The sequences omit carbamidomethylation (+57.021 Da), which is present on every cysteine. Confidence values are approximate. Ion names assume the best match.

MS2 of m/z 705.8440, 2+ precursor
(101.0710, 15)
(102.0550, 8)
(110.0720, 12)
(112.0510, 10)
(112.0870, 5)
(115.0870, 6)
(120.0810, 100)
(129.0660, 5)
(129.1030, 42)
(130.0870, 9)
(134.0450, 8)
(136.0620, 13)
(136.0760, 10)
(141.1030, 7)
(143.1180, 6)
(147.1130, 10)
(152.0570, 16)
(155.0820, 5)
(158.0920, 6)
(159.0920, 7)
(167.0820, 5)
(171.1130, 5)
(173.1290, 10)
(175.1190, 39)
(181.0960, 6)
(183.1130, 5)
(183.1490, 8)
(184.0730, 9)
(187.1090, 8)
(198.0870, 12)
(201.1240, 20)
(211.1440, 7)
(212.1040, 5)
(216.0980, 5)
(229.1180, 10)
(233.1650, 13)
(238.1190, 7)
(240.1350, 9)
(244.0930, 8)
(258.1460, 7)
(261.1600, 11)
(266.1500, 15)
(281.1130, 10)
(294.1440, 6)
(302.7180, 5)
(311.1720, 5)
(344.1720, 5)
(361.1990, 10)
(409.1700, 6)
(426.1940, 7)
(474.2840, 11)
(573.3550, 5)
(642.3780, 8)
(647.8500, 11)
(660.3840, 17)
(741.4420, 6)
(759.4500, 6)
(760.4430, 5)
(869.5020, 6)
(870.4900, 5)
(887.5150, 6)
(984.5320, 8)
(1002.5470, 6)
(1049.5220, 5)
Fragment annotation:
mz,ion
101.07,a1
112.09,imm. R-NH3
158.09,y1-NH3
159.09,imm. W
175.12,y1
198.09,b2-H3PO4
311.17,b3-H3PO4
344.17,y2-NH3
361.20,y2
426.19,b4-H3PO4
474.28,y3
573.36,y4
642.38,y5-H2O
660.38,y5
741.44,y6-H2O
759.45,y6
869.50,y7-H2O
870.49,y7-NH3
887.52,y7
984.53,y8-H2O
1002.55,y8
Interpretation: QS(ph)IDQVSVLWR
Chance of being right: 99%
PTMs: phosphorylation on S2 | Chemical formula: C59H96N17O21P | Calculated mass: 1409.6704 Da | Error: +2.1 ppm | Cleavages seen: 8 of 10 | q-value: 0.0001 | Taxon: Neurospora crassa | Observed mass: 1409.673 Da | Residues the ladder does not order: Q1-I3

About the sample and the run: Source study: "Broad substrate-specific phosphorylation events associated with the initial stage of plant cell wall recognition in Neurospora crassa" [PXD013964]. Material from Neurospora crassa was analysed. The sample: strain: FGSC 2489; genotype: wild type; medium: Vogel's salts, pre-grown on 2% sucrose; treatment: cellobiose; dose: 0.5%; time: 2 minute; extract: IMAC phosphopeptide enrichment. The peptides come from proteins digested with trypsin. Spectra from Q Exactive.